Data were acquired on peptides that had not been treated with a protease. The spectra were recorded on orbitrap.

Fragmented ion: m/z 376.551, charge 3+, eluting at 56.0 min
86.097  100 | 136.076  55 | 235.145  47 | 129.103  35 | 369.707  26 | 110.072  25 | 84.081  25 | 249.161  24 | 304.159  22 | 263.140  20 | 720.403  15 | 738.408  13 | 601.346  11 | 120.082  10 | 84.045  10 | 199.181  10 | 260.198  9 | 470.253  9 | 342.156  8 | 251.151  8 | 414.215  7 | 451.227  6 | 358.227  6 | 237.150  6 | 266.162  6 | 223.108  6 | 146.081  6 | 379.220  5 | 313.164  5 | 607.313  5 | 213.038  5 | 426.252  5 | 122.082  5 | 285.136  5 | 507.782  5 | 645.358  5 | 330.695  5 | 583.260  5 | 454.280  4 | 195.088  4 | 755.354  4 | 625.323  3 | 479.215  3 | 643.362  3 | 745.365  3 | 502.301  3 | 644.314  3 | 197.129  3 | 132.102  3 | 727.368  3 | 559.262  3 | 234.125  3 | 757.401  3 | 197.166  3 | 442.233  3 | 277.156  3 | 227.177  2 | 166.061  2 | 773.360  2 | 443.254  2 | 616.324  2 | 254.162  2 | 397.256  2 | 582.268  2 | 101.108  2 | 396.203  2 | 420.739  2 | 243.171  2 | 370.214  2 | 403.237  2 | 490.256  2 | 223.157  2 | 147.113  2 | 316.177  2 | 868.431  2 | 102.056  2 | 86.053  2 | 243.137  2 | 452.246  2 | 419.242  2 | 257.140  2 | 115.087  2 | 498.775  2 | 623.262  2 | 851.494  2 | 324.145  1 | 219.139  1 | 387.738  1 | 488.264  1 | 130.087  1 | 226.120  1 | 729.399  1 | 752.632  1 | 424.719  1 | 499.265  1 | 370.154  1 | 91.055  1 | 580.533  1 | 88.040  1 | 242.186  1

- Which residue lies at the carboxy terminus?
  Leucine or isoleucine, i.e. L/I.

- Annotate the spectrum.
  84.08: immonium K-NH3
86.10: immonium L/I
101.11: immonium K
110.07: immonium H
120.08: immonium F
132.10: y1
136.08: immonium Y
195.09: int(GH)
223.16: int(LH-CO)
242.19: y2-H2O
243.17: y2-NH3
249.16: a2
251.15: int(LH)
257.14: int(HF-CO)
260.20: y2
266.16: int(HK)
277.16: b2
285.14: int(HF)
342.16: int(HFG)
369.71: y6(2+)
397.26: y3
414.22: int(YLH)
426.25: y7(2+)
454.28: y4
470.25: int(FGHK)
479.22: int(HFGH)
490.26: b8-NH3(2+)
498.78: b8(2+)
499.27: y8-NH3(2+)
507.78: y8(2+)
601.35: y5
738.41: y6
851.49: y7

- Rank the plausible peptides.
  {"IYLHFGHKL": "near certain"}